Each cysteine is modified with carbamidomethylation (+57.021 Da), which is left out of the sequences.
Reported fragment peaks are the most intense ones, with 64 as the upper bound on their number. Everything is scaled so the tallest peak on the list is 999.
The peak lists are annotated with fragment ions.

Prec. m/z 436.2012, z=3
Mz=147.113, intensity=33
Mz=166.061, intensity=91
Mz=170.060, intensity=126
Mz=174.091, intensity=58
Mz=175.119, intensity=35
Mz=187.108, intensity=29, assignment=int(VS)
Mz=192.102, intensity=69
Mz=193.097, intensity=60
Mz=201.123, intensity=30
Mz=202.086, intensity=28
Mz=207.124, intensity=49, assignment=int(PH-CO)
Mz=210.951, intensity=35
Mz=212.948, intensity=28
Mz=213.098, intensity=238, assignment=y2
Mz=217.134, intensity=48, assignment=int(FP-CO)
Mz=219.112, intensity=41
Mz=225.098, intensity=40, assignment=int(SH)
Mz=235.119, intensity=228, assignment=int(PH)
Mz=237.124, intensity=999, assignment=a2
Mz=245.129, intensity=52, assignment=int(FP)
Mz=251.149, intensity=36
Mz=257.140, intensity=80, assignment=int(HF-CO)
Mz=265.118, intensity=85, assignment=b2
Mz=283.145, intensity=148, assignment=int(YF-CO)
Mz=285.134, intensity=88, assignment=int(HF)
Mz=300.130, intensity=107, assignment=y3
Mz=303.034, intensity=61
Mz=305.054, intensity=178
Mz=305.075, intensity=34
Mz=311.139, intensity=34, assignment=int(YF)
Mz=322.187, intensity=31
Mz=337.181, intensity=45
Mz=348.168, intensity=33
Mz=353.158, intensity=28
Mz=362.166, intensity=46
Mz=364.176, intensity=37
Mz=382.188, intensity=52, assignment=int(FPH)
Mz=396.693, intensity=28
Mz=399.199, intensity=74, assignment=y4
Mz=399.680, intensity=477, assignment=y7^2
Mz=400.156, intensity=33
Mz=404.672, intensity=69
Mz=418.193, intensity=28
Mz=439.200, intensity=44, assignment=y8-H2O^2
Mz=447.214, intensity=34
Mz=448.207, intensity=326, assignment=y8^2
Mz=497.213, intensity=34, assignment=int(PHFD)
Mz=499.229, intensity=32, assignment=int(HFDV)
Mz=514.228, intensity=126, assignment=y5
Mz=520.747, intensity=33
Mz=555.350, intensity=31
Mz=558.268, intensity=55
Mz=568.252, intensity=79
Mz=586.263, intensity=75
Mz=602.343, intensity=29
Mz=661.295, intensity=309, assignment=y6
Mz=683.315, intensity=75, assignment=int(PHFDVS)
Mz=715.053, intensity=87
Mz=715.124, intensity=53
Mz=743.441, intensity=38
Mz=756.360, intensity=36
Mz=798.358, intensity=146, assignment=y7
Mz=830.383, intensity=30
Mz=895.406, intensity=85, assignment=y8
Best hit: TYFPHFDVSHG
Assignment confidence: almost certain
PTMs: none; Chemical formula: C62H79N15O17; Explained intensity: 68%; Bonds covered: 8 of 10; Termini: one end was not made by the enzyme

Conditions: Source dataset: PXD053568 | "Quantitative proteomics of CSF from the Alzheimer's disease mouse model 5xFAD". The biological material was derived from Mus musculus. Sample details: material: cerebrospinal fluid. The protease used was trypsin. Instrument: Q Exactive HF, HCD.